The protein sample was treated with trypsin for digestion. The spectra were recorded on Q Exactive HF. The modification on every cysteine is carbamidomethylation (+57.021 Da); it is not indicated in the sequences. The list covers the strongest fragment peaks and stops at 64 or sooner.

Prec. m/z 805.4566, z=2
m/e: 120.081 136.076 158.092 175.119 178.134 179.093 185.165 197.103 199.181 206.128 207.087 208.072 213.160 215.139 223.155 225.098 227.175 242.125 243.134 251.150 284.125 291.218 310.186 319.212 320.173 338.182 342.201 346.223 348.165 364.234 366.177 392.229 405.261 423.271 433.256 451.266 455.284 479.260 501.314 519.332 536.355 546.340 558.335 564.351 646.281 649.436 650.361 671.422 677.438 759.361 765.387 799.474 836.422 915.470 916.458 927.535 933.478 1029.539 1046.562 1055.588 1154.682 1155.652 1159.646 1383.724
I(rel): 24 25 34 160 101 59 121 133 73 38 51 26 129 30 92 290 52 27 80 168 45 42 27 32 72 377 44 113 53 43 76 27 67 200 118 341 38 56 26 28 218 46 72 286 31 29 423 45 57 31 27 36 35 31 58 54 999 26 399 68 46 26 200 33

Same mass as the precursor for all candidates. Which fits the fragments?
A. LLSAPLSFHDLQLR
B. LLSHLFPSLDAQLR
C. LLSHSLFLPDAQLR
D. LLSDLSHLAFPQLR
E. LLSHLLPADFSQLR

Pick E, LLSHLLPADFSQLR.

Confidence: firm
Assigned peaks: immonium F 120.081 | y1-17 158.092 | y1 175.119 | int. SH-28 197.103 | a2 199.181 | int. SH-18 207.087 | int. HL-28 223.155 | int. SH 225.098 | b2 227.175 | int. HL 251.150 | int. PAD 284.125 | int. LSH-18 320.173 | int. LSH 338.182 | int. HLL 364.234 | a4 423.271 | b4-18 433.256 | b4 451.266 | a5 536.355 | b5-18 546.340 | b5 564.351 | int. PADFSQ 646.281 | a6 649.436 | y5 650.361 | b6 677.438 | y6 765.387 | y7 836.422 | y8-18 915.470 | y8-17 916.458 | y8 933.478 | y9-17 1029.539 | y9 1046.562 | y10 1159.646
Apparently also in the isolation window: LVLEVQQQLGGGIVR, 2+, precursor 804.98. Ions: b2 213.160 | b4 455.284 | y5 501.314 | y6 558.335 | y7 671.422 | y8 799.474 | y9 927.535 | y10 1055.588